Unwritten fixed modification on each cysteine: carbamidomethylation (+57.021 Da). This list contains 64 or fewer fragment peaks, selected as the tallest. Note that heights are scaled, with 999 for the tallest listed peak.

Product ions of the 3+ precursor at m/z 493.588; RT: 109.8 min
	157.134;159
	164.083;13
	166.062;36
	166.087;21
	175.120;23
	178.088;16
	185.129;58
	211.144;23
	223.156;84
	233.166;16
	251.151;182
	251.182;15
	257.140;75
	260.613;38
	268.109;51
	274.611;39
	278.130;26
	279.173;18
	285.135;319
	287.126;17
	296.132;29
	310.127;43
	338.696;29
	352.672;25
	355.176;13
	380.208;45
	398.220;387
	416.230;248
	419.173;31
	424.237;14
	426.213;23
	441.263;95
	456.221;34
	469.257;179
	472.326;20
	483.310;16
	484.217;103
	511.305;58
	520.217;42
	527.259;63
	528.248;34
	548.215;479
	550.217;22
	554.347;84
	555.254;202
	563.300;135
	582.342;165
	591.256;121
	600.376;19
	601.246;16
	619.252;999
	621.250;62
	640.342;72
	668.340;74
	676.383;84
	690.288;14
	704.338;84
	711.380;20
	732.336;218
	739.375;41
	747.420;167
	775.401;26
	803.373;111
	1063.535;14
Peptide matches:
1) M(ox)RDEAIALFHLF	0.99
PTMs: oxidation on M1; Molecular formula: C68H103N17O18S; Matched intensity: 81%; Protein match: Arylphorin (733005, Q1HPP4); Position in protein: 104-115; Species: Bombyx mori; Measured neutral mass: 1477.742 Da; Order not shown by the fragments: M1-D3
Assigned peaks: 157.134 AI-28 internal, 166.087 y1, 185.129 AI internal, 223.156 HL-28 internal, 251.151 HL internal, 257.140 FH-28 internal, 274.611 b4(2+), 279.173 y2, 285.135 FH internal, 310.127 b5(2+), 338.696 y5(2+), 355.176 b3-64, 398.220 y3-18, 416.230 y3, 419.173 b3, 469.257 ALFH internal, 484.217 b4-64, 511.305 LFHL internal, 520.217 a4, 548.215 b4, 555.254 b5-64, 563.300 y4, 591.256 a5, 601.246 b5-18, 619.252 b5, 668.340 b6-64, 676.383 y5, 704.338 a6, 732.336 b6, 739.375 b7-64, 747.420 y6, 803.373 b7, 1063.535 b9

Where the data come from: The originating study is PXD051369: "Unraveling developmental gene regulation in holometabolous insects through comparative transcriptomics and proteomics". The biological material was derived from Bombyx mori. The sample: material: whole animal; time: pupa, day 3 post-pupation; stage: pupa. Proteolysis: trypsin. Mass spectrometer Orbitrap Exploris 480, fragmentation HCD.